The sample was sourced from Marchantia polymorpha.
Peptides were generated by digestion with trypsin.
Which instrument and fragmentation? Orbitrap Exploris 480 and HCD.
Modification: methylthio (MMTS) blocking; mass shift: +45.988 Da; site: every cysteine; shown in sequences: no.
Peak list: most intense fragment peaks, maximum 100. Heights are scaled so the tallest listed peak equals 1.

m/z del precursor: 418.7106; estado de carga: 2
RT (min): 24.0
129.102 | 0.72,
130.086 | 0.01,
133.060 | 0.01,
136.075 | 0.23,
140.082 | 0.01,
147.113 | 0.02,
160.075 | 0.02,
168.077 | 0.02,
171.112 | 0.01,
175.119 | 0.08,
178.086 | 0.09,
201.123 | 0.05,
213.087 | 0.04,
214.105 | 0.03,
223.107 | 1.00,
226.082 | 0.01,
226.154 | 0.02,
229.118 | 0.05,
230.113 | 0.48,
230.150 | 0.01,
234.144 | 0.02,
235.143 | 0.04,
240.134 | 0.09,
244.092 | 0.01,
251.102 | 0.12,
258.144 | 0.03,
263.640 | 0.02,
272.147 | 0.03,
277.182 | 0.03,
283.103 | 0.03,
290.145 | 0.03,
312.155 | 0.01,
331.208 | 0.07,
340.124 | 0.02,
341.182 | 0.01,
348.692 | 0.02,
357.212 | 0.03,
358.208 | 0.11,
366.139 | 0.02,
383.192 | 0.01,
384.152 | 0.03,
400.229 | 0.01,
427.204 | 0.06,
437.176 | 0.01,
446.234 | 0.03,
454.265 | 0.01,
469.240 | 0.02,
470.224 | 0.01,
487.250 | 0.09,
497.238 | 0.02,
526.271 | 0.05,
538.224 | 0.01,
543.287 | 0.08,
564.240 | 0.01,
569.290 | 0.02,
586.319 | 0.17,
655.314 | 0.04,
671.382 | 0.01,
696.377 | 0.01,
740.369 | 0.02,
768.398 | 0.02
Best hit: SYVEKPN
Est. probability: 99%
Modified residues: none; Precursor mass error: -1.1 ppm; Backbone bonds with an ion: 5 of 6; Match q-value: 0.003; Measured neutral mass: 835.407 Da; Peptide ends: one end was not made by the enzyme; Order not fixed by the main ion series: S1-Y2
Fragment matches: {"y(1)": 133.060, "y(2)": 230.113, "y(3)": 358.208, "y(4)": 487.250, "y(5)": 586.319, "b(2)": 251.102, "y(2)-NH3": 213.087, "y(3)-NH3": 341.182, "y(4)-H2O": 469.240, "y(4)-NH3": 470.224, "y(5)-NH3": 569.290, "a(2)": 223.107, "internal-VE-CO": 201.123, "internal-KP": 226.154, "internal-VE": 229.118, "internal-EK-CO": 230.150, "internal-EK-H2O": 240.134, "internal-EK": 258.144, "internal-VEK": 357.212, "internal-VEKP": 454.265, "Y immonium": 136.075}